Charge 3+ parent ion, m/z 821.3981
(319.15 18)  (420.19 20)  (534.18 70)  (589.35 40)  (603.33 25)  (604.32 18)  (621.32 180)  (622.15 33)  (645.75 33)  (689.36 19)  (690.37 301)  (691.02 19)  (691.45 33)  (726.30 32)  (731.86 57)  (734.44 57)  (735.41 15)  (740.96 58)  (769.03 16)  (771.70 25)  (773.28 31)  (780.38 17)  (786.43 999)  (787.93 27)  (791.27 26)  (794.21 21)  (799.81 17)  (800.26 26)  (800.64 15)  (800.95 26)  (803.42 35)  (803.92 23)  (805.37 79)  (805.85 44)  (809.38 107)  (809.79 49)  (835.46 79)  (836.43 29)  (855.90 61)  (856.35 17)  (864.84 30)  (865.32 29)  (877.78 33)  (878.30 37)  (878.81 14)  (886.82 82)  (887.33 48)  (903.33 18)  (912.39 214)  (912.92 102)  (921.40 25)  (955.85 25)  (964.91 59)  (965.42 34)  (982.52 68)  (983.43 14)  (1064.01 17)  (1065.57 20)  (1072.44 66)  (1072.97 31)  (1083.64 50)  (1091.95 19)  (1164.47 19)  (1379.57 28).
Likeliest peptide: [TMTpro]-GGGLTPDDM[Oxidation]SGATFTISNTGSR - confident, 99%
PTMs: a TMTpro tag on the N-terminus and oxidation on M9
Chemical formula: C95[13C]7H165N27[15N]2O39S
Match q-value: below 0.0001
Protein: Dihydrolipoamide acetyltransferase component of pyruvate dehydrogenase complex (KY5_2166, A0A291Q6W9)
Protein positions: 487-508
Species: Streptomyces formicae
Measured neutral mass: 2461.172 Da
Identified fragments:
y3	319.15
y4	420.19
y5	534.18
y6	621.32
y7	734.44
y8	835.46
y9	982.52
y10	1083.64
y17^2	886.82
b4	589.35
b12	1379.57
b13^2	740.96
b15^2	864.84
b16^2	921.40
b17^2	964.91
b19^2	1072.44
y6-H2O	603.33
b13-H2O^2	731.86
b14-H2O^2	805.37
b15-H2O^2	855.90
b16-H2O^2	912.39
b12^2 or b5	690.37
y6 iso1	622.15
y7 iso1	735.41
y8 iso1	836.43
y9 iso1	983.43

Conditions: Origin (species): Streptomyces formicae. Recorded for this sample: material: whole-cell biomass; medium: SFM agar; time: 5 days growth. Digestion enzyme: trypsin. Fragmentation by CID; spectra measured on Orbitrap Eclipse. Fragment m/z values are accurate only to about 0.5.